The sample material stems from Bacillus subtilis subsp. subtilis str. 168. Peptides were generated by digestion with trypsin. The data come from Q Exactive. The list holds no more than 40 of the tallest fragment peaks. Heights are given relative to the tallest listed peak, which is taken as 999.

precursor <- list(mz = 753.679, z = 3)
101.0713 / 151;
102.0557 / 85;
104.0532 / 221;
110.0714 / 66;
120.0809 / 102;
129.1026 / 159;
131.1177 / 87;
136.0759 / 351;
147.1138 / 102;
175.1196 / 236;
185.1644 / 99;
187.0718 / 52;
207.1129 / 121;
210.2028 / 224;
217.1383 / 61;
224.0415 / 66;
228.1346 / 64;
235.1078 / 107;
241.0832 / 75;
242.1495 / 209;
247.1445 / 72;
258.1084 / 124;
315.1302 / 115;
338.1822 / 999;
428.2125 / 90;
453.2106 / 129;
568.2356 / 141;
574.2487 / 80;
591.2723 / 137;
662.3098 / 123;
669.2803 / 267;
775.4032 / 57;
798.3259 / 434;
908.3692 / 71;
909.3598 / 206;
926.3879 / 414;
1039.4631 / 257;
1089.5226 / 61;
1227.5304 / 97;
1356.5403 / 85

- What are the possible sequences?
  YAENLALQEGMLQETDDYR
P(correct): 0.99
Lower-ranked matches: none in contention

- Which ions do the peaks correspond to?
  [(101.0713, "Q immonium"), (102.0557, "E immonium"), (104.0532, "M immonium"), (136.0759, "Y immonium"), (175.1196, "y(1)"), (187.0718, "internal-EG"), (207.1129, "a(2)"), (228.1346, "internal-NL"), (235.1078, "b(2)"), (242.1495, "internal-LQ"), (258.1084, "internal-QE"), (315.1302, "internal-AEN"), (338.1822, "y(2)"), (428.2125, "internal-AENL"), (453.2106, "y(3)"), (568.2356, "y(4)"), (574.2487, "b(5)-NH3"), (591.2723, "b(5)"), (662.3098, "b(6)"), (669.2803, "y(5)"), (775.4032, "b(7)"), (798.3259, "y(6)"), (908.3692, "y(7)-H2O"), (909.3598, "y(7)-NH3"), (926.3879, "y(7)"), (1039.4631, "y(8)"), (1089.5226, "b(10)"), (1227.5304, "y(10)")]